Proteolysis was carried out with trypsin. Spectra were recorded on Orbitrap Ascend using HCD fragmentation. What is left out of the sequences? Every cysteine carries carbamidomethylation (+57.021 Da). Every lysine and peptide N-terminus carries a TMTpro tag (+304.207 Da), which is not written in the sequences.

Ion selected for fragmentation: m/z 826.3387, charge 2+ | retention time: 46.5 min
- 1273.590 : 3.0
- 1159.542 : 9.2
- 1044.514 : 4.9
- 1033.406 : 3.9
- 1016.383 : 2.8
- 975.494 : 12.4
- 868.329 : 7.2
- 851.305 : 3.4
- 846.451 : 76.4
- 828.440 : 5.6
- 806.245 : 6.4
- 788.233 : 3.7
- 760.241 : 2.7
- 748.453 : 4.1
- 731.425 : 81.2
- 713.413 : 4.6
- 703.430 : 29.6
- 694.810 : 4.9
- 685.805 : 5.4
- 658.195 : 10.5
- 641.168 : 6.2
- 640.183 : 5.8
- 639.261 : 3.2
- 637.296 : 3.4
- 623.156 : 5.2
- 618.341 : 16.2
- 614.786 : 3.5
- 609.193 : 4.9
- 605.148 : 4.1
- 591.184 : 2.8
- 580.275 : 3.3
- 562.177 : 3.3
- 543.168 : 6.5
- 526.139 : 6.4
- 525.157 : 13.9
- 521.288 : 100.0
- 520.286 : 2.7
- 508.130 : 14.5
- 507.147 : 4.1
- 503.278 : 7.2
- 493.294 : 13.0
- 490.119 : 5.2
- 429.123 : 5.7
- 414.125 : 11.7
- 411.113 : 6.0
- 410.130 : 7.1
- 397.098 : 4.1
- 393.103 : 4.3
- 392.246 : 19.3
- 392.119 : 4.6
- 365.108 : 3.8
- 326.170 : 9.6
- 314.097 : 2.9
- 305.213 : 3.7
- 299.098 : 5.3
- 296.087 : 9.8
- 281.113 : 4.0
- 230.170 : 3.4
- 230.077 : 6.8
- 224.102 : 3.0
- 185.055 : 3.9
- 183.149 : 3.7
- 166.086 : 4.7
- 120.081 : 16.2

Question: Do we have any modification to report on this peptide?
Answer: The answer is yes: phosphorylation on S7.

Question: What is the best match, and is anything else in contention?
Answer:
  SEPLDES(ph)DNDF (prob. 0.99)

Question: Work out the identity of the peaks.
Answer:
* 120.08 = immonium F
* 166.09 = y1
* 230.08 = internal DN
* 281.11 = y2
* 305.21 = tag ion
* 326.17 = internal PLD
* 392.25 = b1
* 493.29 = a2
* 503.28 = b2-H2O
* 521.29 = b2
* 525.16 = internal LDES(ph)
* 618.34 = b3
* 703.43 = a4
* 713.41 = b4-H2O
* 731.43 = b4
* 828.44 = b5-H2O
* 846.45 = b5
* 975.49 = b6
* 1033.41 = y9-H3PO4
* 1044.51 = b7-H3PO4
* 1159.54 = b8-H3PO4
* 1273.59 = b9-H3PO4

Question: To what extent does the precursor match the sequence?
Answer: Computed m/z 826.3384, giving +0.3 ppm error.